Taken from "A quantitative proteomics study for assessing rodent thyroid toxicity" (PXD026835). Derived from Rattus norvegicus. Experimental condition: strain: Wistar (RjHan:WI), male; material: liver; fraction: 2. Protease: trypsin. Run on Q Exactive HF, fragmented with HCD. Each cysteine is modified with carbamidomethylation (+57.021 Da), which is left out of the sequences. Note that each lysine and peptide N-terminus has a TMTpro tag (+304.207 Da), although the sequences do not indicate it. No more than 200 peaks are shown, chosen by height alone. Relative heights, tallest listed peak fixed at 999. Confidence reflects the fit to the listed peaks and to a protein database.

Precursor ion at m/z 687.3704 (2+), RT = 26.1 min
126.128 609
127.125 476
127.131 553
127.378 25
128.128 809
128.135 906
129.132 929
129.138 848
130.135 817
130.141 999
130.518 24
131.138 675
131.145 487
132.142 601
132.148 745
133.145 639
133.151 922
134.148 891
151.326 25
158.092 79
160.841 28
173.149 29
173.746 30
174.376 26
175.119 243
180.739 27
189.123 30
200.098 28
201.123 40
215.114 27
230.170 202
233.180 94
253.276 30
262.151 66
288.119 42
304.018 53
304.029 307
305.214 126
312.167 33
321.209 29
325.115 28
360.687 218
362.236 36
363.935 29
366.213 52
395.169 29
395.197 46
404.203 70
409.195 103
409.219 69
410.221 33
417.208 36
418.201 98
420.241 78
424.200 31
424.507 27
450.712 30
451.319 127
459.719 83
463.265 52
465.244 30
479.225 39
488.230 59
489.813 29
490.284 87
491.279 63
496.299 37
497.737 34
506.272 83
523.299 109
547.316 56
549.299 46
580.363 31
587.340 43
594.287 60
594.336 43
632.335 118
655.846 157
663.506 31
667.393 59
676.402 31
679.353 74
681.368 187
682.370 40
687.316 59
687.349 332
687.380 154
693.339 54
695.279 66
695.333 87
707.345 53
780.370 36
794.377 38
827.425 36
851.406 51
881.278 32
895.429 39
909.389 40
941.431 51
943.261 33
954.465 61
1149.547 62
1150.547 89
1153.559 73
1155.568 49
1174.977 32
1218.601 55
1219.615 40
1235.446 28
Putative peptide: GGQCSEK
Probability correct: 90%
Modified residues: only the fixed ones
Molecular formula: C44[13C]14H98N12[15N]4O19S
Theoretical neutral mass: 1372.7266 Da
Matched intensity: 70%
Bonds covered: 5 of 6
Protein: Complement factor properdin (Cfp, A0ABZ3NNK5)
Residues: 132-138
Species: Rattus norvegicus
Neutral mass: 1372.726 Da
Residues the ladder does not order: G2-Q3
Fragment ions:
ion	m/z
reporter	126.128
reporter	127.125
reporter	127.131
reporter	128.128
reporter	128.135
reporter	129.132
reporter	129.138
reporter	130.135
reporter	130.141
reporter	131.138
reporter	131.145
reporter	132.142
reporter	132.148
reporter	133.145
reporter	133.151
reporter	134.148
tag ion	305.214
b1+	362.236
y1+	451.319
b3+	547.316
y2+	580.363
y3+	667.393
a4+	679.353
b4+	707.345
b5+	794.377
y4+	827.425